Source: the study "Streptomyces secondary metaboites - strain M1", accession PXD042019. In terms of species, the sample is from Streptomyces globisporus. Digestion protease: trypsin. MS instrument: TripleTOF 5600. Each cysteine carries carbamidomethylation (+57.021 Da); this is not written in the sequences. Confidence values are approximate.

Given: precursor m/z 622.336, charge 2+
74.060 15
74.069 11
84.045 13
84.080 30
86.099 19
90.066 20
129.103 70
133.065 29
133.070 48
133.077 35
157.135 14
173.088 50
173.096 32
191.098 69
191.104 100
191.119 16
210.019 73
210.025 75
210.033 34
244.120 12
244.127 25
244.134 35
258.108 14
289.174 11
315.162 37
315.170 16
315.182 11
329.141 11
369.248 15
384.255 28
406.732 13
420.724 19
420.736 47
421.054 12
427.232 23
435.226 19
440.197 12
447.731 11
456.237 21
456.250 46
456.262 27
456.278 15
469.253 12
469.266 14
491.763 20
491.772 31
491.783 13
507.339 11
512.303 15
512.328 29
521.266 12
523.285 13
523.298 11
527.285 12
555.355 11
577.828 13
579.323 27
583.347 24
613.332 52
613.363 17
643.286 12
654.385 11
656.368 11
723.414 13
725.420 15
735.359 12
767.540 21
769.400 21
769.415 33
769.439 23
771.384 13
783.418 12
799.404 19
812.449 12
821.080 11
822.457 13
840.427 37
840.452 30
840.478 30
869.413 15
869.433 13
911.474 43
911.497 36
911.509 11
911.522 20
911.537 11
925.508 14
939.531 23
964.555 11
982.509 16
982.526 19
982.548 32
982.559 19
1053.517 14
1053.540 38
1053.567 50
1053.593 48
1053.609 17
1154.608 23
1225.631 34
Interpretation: ALKAQAADAAAATA (very strong)
Modified residues: none
Molecular formula: C52H90N16O19
Bond coverage: 10 of 13
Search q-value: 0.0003
Neutral mass: 1242.657 Da
Peaks accounted for: {"immonium T": 74.06, "immonium Q-NH3": 84.05, "immonium K-NH3": 84.08, "immonium L/I": 86.10, "a2": 157.14, "y2-H2O": 173.09, "y2": 191.10, "y3-H2O": 244.13, "internal-AAD": 258.11, "internal-AAAT": 315.16, "y4-H2O": 315.17, "internal-AADA": 329.14, "b4": 384.26, "b9^2": 420.74, "b10-NH3^2": 447.73, "b10^2": 456.25, "b11^2": 491.77, "b5": 512.33, "y12-H2O^2": 521.27, "b12^2": 527.29, "a6": 555.36, "b6": 583.35, "parent-H2O^2": 613.33, "b7": 654.39, "b8": 769.42, "b9-H2O": 822.46, "b9": 840.45, "b10": 911.50, "b11": 982.53, "b12": 1053.57, "b13": 1154.61}